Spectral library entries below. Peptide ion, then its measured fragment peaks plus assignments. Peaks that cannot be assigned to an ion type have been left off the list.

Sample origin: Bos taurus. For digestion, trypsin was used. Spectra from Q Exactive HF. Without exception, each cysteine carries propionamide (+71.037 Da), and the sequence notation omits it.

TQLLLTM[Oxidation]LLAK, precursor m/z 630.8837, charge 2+
-----
* 230.114 -> 100 (b(2))
* 343.197 -> 33 (b(3))
* 918.566 -> 28 (y(8))
* 187.144 -> 27 (int(LT-CO))
* 1031.648 -> 27 (y(9))
* 805.485 -> 24 (y(7))
* 692.397 -> 18 (y(6))
* 854.567 -> 17 (y(8)-CH4SO)
* 199.180 -> 15 (int(LL-CO))
* 967.655 -> 13 (y(9)-CH4SO)
* 147.113 -> 13 (y(1))
* 101.071 -> 12 (imm Q)
* 129.102 -> 12 (y(1)-H2O)
* 218.151 -> 12 (y(2))
* 215.139 -> 11 (int(LT))
* 201.124 -> 10 (y(2)-NH3)
* 227.176 -> 8 (int(LL))
-----
Probability: 99%

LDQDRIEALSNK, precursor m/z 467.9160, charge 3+
-----
* 129.102 -> 100 (y(1)-H2O)
* 644.830 -> 62 (y(11)^2+)
* 147.113 -> 51 (y(1))
* 587.317 -> 28 (y(10)^2+)
* 130.086 -> 27 (y(1)-NH3)
* 941.465 -> 22 (b(8))
* 348.189 -> 22 (y(3))
* 201.123 -> 22 (a(2))
* 465.770 -> 20 (y(8)^2+)
* 578.807 -> 18 (y(10)-NH3^2+)
* 229.117 -> 16 (b(2))
* 261.156 -> 16 (y(2))
* 244.131 -> 13 (y(2)-NH3)
* 101.071 -> 11 (imm Q)
* 636.308 -> 11 (y(11)-NH3^2+)
* 102.055 -> 10 (imm E)
* 523.278 -> 10 (y(9)^2+)
-----
Probability: 99%